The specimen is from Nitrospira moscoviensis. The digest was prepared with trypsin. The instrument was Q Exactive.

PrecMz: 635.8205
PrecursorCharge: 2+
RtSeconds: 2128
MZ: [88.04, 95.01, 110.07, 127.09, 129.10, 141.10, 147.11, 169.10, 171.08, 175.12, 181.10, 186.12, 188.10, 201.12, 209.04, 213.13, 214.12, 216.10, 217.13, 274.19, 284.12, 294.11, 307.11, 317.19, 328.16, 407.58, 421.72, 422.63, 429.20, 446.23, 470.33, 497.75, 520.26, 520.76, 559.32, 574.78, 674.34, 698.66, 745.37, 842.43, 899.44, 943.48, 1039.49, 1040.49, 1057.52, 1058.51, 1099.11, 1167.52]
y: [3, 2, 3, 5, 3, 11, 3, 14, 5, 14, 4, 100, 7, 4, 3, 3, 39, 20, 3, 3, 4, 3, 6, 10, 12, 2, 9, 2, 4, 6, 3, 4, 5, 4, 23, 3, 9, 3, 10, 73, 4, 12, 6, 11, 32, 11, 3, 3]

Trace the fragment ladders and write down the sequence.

With a charge of 2+, the precursor at m/z 635.8205 amounts to 1269.626 Da as a neutral molecule.

y ions, from the C-terminus, starting at water plus a proton (19.018):
y1 175.12: +156.10 = R
y3 317.19: +142.07 = a mass that would fit A + A
y4 446.23: +129.04 = E
y5 559.32: +113.09 = L/I
y6 674.34: +115.02 = D
y7 745.37: +71.03 = A
y8 842.43: +97.06 = P
y9 943.48: +101.05 = T
y10 1057.52: +114.04 = N
Final y -> MH+: 213.11 = tentatively G + R, or N + V, order unknown

From the N-terminus, the b series, with one proton (1.007) as its origin:
b2 214.12: +213.11 = tentatively G + R, or N + V, order unknown
b3 328.16: +114.04 = N
b4 429.20: +101.04 = T

The steps fix {213.11}NTPADLE{142.07}R, where a mass stands for residues that they leave open. Leu and Ile weigh the same, so both are written L.

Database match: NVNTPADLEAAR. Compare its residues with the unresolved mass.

213.11 Da is NV, whose residues add up to 213.111.
142.07 Da is AA, whose residues add up to 142.074.
The whole peptide comes to 1269.631 Da, against 1269.626 measured.

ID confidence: almost certain
Peak identities: a2 (186.12) | y8 (842.43) | b2 (214.12) | y10 (1057.52) | y5 (559.32) | internal-NT (216.10) | internal-PA (169.10) | y1 (175.12) | y9 (943.48) | b3 (328.16) | internal-PA-CO (141.10) | y10-NH3 (1040.49) | y7 (745.37) | y3 (317.19) | y8++ (421.72) | y6 (674.34) | internal-NT-CO (188.10) | y4 (446.23) | y10-H2O++ (520.26) | b4 (429.20) | internal-PAD (284.12) | y10-NH3++ (520.76) | D immonium (88.04)